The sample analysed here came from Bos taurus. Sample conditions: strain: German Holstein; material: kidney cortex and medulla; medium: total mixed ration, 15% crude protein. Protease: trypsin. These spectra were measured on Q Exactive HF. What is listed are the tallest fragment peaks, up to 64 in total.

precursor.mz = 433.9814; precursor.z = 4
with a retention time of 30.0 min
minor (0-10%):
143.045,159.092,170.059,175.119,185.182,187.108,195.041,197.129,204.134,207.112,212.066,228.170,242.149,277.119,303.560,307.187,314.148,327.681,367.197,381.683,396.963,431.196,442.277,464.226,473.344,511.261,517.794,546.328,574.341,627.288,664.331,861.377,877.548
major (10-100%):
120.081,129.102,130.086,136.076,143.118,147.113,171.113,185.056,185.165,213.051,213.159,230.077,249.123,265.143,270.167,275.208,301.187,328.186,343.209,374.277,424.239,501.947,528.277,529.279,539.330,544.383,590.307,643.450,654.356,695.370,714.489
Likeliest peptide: DNPQTHYYAVAVVKK (firm, 99%)
Modified residues: none | Elemental formula: C79H121N21O23 | Precursor error: +1.2 ppm | Source protein: Serotransferrin (TF, Q29443) | Residues: 107-121 | Species: Bos taurus | Measured neutral mass: 1731.896 Da | Stretches of unproven order: D1-N2, P3-Y7
Assignments:
129.10,y1-H2O
130.09,y1-NH3
136.08,immonium Y
147.11,y1
212.07,b2-H2O
213.05,b2-NH3
230.08,b2
242.15,internal-AVA
275.21,y2
374.28,y3
464.23,internal-PQTH
473.34,y4
501.95,y13+++
544.38,y5
627.29,internal-PQTHY
643.45,y6
714.49,y7
877.55,y8
Probable second peptide in the scan: VIDPVAPR/2 at m/z 433.76, with y1 175.12, b2 213.16, b3 328.19, y3 343.21, y4 442.28, y5 539.33, y6 654.36